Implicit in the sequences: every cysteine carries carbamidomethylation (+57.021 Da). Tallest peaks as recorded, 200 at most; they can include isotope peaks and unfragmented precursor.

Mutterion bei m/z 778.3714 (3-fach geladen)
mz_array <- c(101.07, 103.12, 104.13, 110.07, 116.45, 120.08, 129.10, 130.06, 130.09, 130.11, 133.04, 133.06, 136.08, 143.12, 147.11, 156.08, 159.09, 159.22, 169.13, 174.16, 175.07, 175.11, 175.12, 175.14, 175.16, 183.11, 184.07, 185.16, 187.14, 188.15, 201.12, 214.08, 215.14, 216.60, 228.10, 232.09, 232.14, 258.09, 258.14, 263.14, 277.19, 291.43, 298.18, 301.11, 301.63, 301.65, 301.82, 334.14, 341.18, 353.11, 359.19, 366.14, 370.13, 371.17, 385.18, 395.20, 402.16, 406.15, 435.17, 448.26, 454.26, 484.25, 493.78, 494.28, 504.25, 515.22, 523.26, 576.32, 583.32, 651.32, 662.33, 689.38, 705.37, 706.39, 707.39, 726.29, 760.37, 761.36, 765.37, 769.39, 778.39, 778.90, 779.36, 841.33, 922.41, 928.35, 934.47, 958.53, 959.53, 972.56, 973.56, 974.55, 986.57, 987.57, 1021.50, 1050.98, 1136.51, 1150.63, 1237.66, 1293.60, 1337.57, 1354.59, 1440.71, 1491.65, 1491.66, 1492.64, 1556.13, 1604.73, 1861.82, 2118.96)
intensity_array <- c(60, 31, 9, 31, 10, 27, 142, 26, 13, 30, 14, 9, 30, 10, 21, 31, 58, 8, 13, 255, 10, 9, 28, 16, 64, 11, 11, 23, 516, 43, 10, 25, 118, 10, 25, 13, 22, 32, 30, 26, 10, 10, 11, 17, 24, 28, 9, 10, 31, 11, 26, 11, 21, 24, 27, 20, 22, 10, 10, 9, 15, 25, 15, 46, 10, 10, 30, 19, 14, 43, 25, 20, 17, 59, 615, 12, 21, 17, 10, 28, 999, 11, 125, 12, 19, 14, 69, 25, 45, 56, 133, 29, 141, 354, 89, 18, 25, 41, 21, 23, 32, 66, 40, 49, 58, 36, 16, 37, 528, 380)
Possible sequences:
1. TISGLPCLHW(diox)DSPSVQQYGR, 90%
Modified residues: dioxidation on W10
Calculated mass: 2332.0906 Da
Mass error: +0.7 ppm
Share of listed intensity explained: 38%
Protein's organism: Xenopus laevis
Stretches of unproven order: T1-I2, S3-G4, P6-C7, P13-V15
Explained peaks:
- 101.07: imm(Q)
- 110.07: imm(H)
- 133.04: imm(C(cam))
- 136.08: imm(Y)
- 159.09: imm(W)
- 175.12: y1
- 183.11: internal-IS-H2O
- 187.14: a2
- 188.15: a2 isotope
- 201.12: internal-IS
- 215.14: b2
- 232.14: y2
- 258.09: internal-PC
- 258.14: internal-ISG
- 341.18: b4-H2O
- 359.19: b4
- 371.17: internal-LPC
- 395.20: y3
- 454.26: b5-H2O
- 523.26: y4
- 651.32: y5
- 726.29: internal-PCLHW(diox)
- 841.33: internal-PCLHW(diox)D
- 922.41: y15-H2O 2+
- 934.47: y8
- 1021.50: y9
- 1050.98: y18-H2O 2+
- 1136.51: y10
- 1337.57: y11-NH3
- 1354.59: y11
- 1491.66: y12
- 1604.73: y13
- 1861.82: y15
- 2118.96: y18

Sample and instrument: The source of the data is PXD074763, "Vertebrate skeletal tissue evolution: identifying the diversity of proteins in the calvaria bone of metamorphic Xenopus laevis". The origin of the sample is Xenopus laevis. Protein digestion was performed with trypsin. Data were collected on Q Exactive HF-X. Fragment peaks have been charge-reduced to 1+ wherever their charge could be determined.